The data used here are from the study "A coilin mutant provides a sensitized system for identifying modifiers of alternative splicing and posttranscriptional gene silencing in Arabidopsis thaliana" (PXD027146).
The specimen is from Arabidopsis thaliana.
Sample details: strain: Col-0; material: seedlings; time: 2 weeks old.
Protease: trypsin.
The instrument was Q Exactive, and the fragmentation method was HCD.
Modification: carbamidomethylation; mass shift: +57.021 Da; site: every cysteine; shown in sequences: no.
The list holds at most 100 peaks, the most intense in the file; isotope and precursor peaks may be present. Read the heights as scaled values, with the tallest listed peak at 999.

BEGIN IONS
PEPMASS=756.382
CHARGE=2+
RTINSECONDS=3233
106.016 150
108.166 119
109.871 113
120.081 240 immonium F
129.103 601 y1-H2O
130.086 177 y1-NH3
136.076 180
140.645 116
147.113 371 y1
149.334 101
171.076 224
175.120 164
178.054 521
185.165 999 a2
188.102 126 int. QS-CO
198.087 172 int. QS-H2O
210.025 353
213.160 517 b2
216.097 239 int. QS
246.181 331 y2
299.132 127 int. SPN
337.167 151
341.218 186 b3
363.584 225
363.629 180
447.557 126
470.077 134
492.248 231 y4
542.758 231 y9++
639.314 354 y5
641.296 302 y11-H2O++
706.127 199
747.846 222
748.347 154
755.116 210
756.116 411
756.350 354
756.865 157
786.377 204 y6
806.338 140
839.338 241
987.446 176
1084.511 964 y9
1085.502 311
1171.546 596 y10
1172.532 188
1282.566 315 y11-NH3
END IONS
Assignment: LVQSPNSFFMDVK, 0.99
Elemental formula: C69H106N16O20S; Calculated mass: 1510.7490 Da; Explained intensity: 56%; Stretches of unproven order: L1-V2, P5-S7, M10-D11